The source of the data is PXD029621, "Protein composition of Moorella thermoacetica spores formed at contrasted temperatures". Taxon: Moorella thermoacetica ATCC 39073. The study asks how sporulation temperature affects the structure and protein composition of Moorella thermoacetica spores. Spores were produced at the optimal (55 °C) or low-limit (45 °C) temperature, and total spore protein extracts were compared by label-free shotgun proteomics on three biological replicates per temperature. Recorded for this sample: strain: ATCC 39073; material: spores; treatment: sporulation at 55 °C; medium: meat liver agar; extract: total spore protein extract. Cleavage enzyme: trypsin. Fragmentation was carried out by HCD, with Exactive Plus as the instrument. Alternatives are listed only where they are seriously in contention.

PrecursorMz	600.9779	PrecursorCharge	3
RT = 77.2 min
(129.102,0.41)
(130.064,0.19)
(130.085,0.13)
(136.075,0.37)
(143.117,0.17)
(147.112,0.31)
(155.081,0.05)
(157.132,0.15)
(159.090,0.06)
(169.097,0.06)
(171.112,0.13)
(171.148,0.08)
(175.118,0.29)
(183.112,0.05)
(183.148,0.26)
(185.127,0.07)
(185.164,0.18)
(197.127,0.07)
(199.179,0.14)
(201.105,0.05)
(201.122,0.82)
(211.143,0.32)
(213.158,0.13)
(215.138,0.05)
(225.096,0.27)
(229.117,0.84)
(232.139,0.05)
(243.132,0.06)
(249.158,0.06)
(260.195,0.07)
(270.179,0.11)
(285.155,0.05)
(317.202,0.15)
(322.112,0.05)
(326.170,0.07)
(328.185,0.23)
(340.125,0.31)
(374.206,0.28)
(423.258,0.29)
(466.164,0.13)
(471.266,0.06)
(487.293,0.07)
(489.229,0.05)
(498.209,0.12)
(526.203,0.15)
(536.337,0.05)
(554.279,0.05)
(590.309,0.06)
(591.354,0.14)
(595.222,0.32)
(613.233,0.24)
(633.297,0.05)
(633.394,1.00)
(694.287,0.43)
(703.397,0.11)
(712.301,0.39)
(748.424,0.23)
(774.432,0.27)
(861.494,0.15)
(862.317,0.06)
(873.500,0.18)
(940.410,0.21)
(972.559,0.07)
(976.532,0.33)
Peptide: SHDWSVLDLDPLYLK 99%
Monoisotopic mass: 1799.9094 Da
Precursor mass error: +1.4 ppm
Matched intensity: 76%
Bonds covered: 13 of 14
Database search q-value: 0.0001
Source protein: Uncharacterized protein (Moth_2234, Q2RGB8)
Location: 298-312
Taxon: Moorella thermoacetica
Observed mass: 1799.912 Da
Order not shown by the fragments: S1-H2
Annotation:
- y1-H2O+, 129.102
- y1-NH3+, 130.085
- imm Y, 136.075
- y1+, 147.112
- imm W, 159.090
- PL-CO internal, 183.148
- VL-CO internal, 185.164
- LD-CO internal, 201.122
- PL internal, 211.143
- VL internal, 213.158
- b2+, 225.096
- LD internal, 229.117
- y2+, 260.195
- y5++, 317.202
- b3-H2O+, 322.112
- LDP internal, 326.170
- VLD internal, 328.185
- b3+, 340.125
- PLY internal, 374.206
- y3+, 423.258
- PLYL internal, 487.293
- DPLY internal, 489.229
- a4+, 498.209
- b4+, 526.203
- y4+, 536.337
- b5-H2O+, 595.222
- b5+, 613.233
- b11++, 633.297
- y5+, 633.394
- b6-H2O+, 694.287
- b6+, 712.301
- y6+, 748.424
- y7+, 861.494
- b8+, 940.410
- y8+, 976.532